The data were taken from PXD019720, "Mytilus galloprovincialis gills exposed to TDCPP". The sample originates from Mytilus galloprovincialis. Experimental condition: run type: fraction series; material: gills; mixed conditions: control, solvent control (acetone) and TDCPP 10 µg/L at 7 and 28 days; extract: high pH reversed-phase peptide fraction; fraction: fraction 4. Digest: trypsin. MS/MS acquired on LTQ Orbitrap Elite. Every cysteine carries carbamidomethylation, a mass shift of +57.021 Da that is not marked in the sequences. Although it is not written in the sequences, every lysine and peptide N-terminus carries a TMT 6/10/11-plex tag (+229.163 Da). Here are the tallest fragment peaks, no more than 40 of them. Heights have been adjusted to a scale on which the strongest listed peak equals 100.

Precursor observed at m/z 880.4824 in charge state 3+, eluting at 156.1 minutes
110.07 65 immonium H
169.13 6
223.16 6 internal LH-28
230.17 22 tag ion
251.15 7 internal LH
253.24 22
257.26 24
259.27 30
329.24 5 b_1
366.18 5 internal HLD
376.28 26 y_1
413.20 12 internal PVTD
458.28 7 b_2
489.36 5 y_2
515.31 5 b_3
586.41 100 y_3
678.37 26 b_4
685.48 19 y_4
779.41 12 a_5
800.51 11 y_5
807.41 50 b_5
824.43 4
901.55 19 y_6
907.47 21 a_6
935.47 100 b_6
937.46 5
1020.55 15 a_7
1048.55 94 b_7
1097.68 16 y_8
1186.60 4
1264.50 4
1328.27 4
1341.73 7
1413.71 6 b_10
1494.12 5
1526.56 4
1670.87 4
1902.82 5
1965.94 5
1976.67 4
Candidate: VEGYEQLHLDEPVTDVPLK
Conf.: confident
Calculated monoisotopic mass: 2638.4260 Da; Error: -0.2 ppm; Intensity explained: 83%; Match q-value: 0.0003; Organism: Mytilus galloprovincialis; Measured neutral mass: 2638.425 Da